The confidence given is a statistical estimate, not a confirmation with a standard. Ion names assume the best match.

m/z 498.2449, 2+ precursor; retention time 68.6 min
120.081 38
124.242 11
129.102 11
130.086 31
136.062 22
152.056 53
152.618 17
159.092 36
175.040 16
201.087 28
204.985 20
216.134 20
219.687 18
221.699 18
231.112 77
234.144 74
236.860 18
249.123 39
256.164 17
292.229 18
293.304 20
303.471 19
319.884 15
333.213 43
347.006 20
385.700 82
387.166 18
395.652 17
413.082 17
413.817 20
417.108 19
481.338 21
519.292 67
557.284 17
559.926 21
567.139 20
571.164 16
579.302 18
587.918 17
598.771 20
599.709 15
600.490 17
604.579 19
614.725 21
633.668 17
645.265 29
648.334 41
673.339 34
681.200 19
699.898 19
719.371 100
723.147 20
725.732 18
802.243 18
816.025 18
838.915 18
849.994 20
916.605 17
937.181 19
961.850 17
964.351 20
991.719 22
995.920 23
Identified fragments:
immonium F: 120.081
y1-H2O: 129.102
y1-NH3: 130.086
immonium W: 159.092
y2-H2O: 216.134
y2: 234.144
a2: 249.123
y3: 333.213
int. AEW: 387.166
y4: 519.292
b5-H2O: 645.265
y5: 648.334
y6: 719.371
Peptide matches:
  EFAEWVSK 99%
Mods: none
Chemical formula: C47H66N10O14
Monoisotopic mass: 994.4760 Da
Error: -0.8 ppm
Matched intensity: 33%
Cleavages seen: 5 of 7
Taxon: Chlamydomonas reinhardtii

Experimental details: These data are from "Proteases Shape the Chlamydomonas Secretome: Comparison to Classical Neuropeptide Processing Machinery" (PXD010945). Taxonomy: Chlamydomonas reinhardtii. Recorded for this sample: material: soluble secretome of mating gametes; extract: SDS-PAGE gel slice, tryptic digest. The proteins were cleaved with trypsin. The mass spectrometer used for acquisition was Orbitrap Fusion.